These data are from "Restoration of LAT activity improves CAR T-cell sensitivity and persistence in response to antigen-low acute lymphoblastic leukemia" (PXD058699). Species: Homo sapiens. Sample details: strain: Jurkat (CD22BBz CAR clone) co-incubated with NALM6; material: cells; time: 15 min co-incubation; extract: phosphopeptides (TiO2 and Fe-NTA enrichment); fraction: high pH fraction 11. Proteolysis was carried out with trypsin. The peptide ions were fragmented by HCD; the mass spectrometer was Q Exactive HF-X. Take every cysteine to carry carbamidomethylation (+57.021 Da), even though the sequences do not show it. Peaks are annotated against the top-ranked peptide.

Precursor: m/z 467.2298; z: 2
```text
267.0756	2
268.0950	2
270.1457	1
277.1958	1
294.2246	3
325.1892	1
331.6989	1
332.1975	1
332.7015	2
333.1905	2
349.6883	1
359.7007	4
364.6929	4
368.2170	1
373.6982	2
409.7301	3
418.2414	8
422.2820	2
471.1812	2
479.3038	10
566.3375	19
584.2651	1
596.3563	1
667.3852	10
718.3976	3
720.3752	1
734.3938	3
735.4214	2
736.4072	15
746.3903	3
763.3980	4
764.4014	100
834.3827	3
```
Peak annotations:
566.3375: y5
736.4072: y7-H3PO4
667.3852: y6
479.3038: y4
418.2414: parent-H3PO4²⁺
834.3827: y7
294.2246: y2
267.0756: b2
422.2820: y3
277.1958: y2-NH3
325.1892: y6-H2O²⁺
270.1457: b3-H3PO4
Suggested sequence: VS(ph)TSGQIR(+6), 99%
Molecular formula: C28[13C]6H63N12O16P
Theoretical neutral mass: 932.4424 Da
Bonds covered: 6 of 7
Observed mass: 932.445 Da